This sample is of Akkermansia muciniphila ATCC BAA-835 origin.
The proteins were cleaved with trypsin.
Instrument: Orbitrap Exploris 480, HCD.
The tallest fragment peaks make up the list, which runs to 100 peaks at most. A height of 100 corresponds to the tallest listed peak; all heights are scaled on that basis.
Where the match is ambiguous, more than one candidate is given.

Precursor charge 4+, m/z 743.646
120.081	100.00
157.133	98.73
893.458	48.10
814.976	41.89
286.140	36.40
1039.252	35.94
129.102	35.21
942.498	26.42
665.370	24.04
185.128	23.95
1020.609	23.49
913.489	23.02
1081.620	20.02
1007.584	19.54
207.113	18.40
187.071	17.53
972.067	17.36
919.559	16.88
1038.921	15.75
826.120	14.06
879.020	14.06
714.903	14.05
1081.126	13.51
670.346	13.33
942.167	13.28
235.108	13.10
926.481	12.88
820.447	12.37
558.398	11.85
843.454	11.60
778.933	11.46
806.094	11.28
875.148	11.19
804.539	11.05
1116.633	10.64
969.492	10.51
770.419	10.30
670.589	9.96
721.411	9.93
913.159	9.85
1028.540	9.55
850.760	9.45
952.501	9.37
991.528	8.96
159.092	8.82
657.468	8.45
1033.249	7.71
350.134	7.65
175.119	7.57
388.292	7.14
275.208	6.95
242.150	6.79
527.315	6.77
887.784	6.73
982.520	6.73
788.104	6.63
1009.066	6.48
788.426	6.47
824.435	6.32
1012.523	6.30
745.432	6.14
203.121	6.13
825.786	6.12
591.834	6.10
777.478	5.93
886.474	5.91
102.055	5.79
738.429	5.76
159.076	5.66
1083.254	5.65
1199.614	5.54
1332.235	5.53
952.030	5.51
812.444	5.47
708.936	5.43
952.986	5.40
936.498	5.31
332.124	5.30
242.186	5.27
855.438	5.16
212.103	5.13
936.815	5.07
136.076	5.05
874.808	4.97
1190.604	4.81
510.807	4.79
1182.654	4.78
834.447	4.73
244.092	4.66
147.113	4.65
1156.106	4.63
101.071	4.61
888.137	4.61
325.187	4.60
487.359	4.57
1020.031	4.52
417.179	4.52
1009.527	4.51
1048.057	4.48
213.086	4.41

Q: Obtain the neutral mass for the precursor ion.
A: 2970.555 Da, which is the difference m/z − 1.00728 multiplied by 4.

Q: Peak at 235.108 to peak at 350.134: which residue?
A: The two peaks differ by 115.026; this matches aspartate (D), residue mass 115.027.

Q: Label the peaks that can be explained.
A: 101.071 -> imm. Q, 102.055 -> imm. E, 120.081 -> imm. F, 136.076 -> imm. Y, 159.092 -> imm. W, 175.119 -> y1, 207.113 -> a2, 235.108 -> b2, 332.124 -> b3-H2O, 350.134 -> b3, 708.936 -> y11²⁺, 814.976 -> y13²⁺, 825.786 -> y20³⁺, 826.120 -> y20³⁺+i, 874.808 -> y21³⁺, 875.148 -> y21³⁺+i, 879.020 -> y14²⁺, 913.159 -> y22³⁺, 913.489 -> y22³⁺+i, 942.167 -> y23³⁺, 942.498 -> y23³⁺+i, 972.067 -> y15²⁺, 1007.584 -> y16²⁺, 1081.126 -> y17²⁺, 1081.620 -> y17²⁺+i, 1116.633 -> y18²⁺

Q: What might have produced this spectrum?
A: FSDFNEAFAWKPDVIYLLRVQKER
Conf.: 99%
Likely interfering peptide: AIGEVMPNLKGSLNGASFRVPTPTGSLTDFVAVLKK (5+), giving 147.113 -> y1, 185.128 -> b2, 242.150 -> b3, 275.208 -> y2, 388.292 -> y3, 487.359 -> y4, 558.398 -> y5, 657.468 -> y6, 804.539 -> y7, 919.559 -> y8, 1020.609 -> y9